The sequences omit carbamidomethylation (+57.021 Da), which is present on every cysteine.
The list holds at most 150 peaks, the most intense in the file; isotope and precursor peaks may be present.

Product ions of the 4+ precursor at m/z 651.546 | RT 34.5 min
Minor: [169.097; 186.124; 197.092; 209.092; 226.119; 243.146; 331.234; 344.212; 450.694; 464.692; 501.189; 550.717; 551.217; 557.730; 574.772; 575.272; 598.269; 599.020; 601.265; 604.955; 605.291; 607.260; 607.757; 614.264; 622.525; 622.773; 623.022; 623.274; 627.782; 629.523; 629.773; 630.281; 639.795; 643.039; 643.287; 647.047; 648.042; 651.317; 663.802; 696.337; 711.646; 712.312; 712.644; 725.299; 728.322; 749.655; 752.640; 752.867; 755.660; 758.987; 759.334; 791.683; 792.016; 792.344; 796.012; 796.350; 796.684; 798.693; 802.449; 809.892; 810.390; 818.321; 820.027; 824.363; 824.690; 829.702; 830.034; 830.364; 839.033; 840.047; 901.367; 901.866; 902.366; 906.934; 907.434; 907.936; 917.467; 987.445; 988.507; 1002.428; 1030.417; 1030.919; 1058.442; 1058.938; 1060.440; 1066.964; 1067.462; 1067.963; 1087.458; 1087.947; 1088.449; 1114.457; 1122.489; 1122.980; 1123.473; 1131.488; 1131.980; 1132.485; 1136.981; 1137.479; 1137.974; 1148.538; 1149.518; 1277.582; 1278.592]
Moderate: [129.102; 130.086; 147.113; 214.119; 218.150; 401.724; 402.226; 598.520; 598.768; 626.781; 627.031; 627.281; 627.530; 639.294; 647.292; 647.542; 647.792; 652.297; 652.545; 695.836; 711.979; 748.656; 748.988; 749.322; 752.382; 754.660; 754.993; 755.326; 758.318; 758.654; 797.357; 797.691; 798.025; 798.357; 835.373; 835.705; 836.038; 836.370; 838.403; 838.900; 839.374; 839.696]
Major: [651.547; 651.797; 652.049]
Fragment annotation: 147.113 [y1] | 218.150 [y2] | 331.234 [y3] | 344.212 [y6^2] | 802.449 [y7] | 401.724 [y7^2] | 917.467 [y8] | 988.507 [y9] | 1148.538 [y10] | 574.772 [y10^2] | 1277.582 [y11] | 639.294 [y11^2] | 695.836 [y12^2] | 752.382 [y13^2] | 809.892 [y14^2] | 838.403 [y15^2] | 906.934 [y16^2] | 604.955 [y16^3] | 1066.964 [y18^2] | 711.646 [y18^3] | 1131.488 [y19^2] | 754.660 [y19^3] | 797.357 [y20^3] | 598.269 [y20^4] | 835.373 [y21^3] | 626.781 [y21^4] | 214.119 [b2] | 464.692 [b7^2] | 550.717 [b9^2] | 607.260 [b10^2] | 663.802 [b11^2] | 728.322 [b12^2] | 901.367 [b15^2] | 1136.981 [b19^2] | 758.318 [b19^3] | 796.012 [b20^3] | 129.102 [y1-18] | 130.086 [y1-17] | 1058.442 [y18-17^2] | 1122.489 [y19-18^2] | 1122.980 [y19-17^2] | 197.092 [b2-17] | 614.264 [b5-17] | 186.124 [a2] | 647.047 [precursor-18^4] | 647.292 [precursor-17^4] | 651.547 [precursor^4] | 243.146 [internal-NK] | 402.226 [y7^2+i] | 551.217 [b9^2+i] | 575.272 [y10^2+i] | 598.520 [y20^4+i] | 598.768 [y20^4+2i] | 599.020 [y20^4+3i] | 605.291 [y16^3+i] | 607.757 [b10^2+i] | 627.031 [y21^4+i] | 627.281 [y21^4+2i] | 627.530 [y21^4+3i] | 639.795 [y11^2+i] | 647.542 [precursor-17^4+i] | 647.792 [precursor-17^4+2i] | 648.042 [precursor-17^4+3i] | 651.797 [precursor^4+i] | 652.049 [precursor^4+2i] | 652.297 [precursor^4+3i] | 696.337 [y12^2+i] | 711.979 [y18^3+i] | 712.312 [y18^3+2i] | 712.644 [y18^3+3i] | 754.993 [y19^3+i] | 755.326 [y19^3+2i] | 755.660 [y19^3+3i] | 758.654 [b19^3+i] | 758.987 [b19^3+2i] | 796.350 [b20^3+i] | 796.684 [b20^3+2i] | 797.691 [y20^3+i] | 798.025 [y20^3+2i] | 798.357 [y20^3+3i] | 810.390 [y14^2+i] | 835.705 [y21^3+i] | 836.038 [y21^3+2i] | 836.370 [y21^3+3i] | 838.900 [y15^2+i] | 901.866 [b15^2+i] | 902.366 [b15^2+2i] | 907.434 [y16^2+i] | 907.936 [y16^2+2i] | 1058.938 [y18-17^2+i] | 1067.462 [y18^2+i] | 1067.963 [y18^2+2i] | 1123.473 [y19-17^2+i] | 1131.980 [y19^2+i] | 1132.485 [y19^2+2i] | 1137.479 [b19^2+i] | 1137.974 [b19^2+2i] | 1278.592 [y11+i]
Candidate: VNKECCHGDLLECADDRAELAK
Conf.: very high
Next best: none in contention
Elemental formula: C104H171N33O39S3
Bonds covered: 18 of 21
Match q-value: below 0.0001
Protein: Albumin (Alb, P07724)
Location: 265-286
Measured neutral mass: 2602.155 Da
Stretches of unproven order: R17-E19

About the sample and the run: Source species: Mus musculus. 80S monosomes isolated; proteins extracted in urea buffer, trypsin digested, desalted on tC18 Sep-Pak; nanoLC (Easy-nLC 1200, PepMap C18 trap and 25 cm analytical column) coupled to Orbitrap Fusion Lumos. Cleaved with trypsin. These are HCD spectra acquired on Orbitrap Fusion Lumos.